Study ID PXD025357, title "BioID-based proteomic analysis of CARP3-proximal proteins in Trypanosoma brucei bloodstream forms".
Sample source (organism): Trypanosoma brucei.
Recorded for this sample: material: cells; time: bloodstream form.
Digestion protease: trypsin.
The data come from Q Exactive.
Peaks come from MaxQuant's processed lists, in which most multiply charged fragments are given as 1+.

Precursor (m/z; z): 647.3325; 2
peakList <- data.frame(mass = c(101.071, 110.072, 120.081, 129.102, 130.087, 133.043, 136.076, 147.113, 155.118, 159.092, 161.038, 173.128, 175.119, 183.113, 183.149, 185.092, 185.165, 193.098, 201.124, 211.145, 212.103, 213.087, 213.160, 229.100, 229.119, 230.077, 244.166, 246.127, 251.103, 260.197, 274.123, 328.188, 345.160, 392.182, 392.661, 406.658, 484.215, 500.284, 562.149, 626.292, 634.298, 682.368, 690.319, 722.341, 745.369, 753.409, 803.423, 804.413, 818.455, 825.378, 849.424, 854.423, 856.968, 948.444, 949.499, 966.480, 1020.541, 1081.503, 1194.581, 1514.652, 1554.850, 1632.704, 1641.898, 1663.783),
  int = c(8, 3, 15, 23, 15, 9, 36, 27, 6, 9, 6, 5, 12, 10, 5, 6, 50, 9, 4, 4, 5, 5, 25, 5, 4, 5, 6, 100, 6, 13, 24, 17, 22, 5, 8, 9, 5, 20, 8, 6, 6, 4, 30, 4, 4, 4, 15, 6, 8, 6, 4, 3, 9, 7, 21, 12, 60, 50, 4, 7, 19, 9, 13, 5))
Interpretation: VLDYIGDEELK
P(correct): 0.99
Modifications: none; Chemical formula: C58H92N12O21; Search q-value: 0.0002; From protein: Dipeptidyl-peptidase 8-like serine peptidase (Tb10.6k15.3800, Q38AR6); Protein's organism: Trypanosoma brucei; Stretches of unproven order: I5-E9
Assignments:
mz,ion
129.102,y1-H2O
130.087,y1-NH3
136.076,Y immonium
147.113,y1
185.165,a2
213.160,b2
260.197,y2
328.188,b3
392.182,int. LDY
803.423,y7
966.480,y8
1081.503,y9
1194.581,y10